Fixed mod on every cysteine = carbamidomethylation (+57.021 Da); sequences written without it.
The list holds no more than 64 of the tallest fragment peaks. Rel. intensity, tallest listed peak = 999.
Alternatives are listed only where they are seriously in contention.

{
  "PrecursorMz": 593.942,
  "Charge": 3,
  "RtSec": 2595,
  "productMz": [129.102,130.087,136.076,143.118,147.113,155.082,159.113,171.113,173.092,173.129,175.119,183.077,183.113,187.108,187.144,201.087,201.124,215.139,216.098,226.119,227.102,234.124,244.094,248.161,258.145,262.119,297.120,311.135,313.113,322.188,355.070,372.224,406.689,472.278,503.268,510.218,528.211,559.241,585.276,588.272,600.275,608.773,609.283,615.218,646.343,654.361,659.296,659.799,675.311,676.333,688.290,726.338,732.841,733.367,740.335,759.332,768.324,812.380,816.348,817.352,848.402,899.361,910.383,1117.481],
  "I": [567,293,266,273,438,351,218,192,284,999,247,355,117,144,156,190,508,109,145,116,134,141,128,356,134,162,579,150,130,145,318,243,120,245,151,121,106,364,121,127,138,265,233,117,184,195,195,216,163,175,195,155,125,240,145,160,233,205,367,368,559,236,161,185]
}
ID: EANFTVSSMHGDMPQK selected as M+1 (prob. 90%) / QAEPEKEDIMVM(+15.99)DTK (prob. 5%)
Another sequence also explains some of the peaks.
Formula: C74H115N21O26S2
Intensity explained: 34%
Backbone bonds with an ion: 10 of 15
Fragment annotation for the first candidate:
147.113: y1
372.224: y3
503.268: y4
675.311: y6
812.380: y7
406.689: y7^2
1117.481: y10
559.241: y10^2
608.773: y11^2
659.296: y12^2
732.841: y13^2
201.087: b2
129.102: y1-H2O
130.087: y1-NH3
258.145: y2-NH3
600.275: y5-H2O
183.077: b2-H2O
297.120: b3-H2O
173.092: a2
659.799: y12^2 iso1

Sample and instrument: The origin of the sample is Mus musculus. The sample: material: brain tryptic digest; dose: 100 ng peptide injected. The sample was digested using trypsin. The mass spectrometer used was Q Exactive, with HCD as the fragmentation method.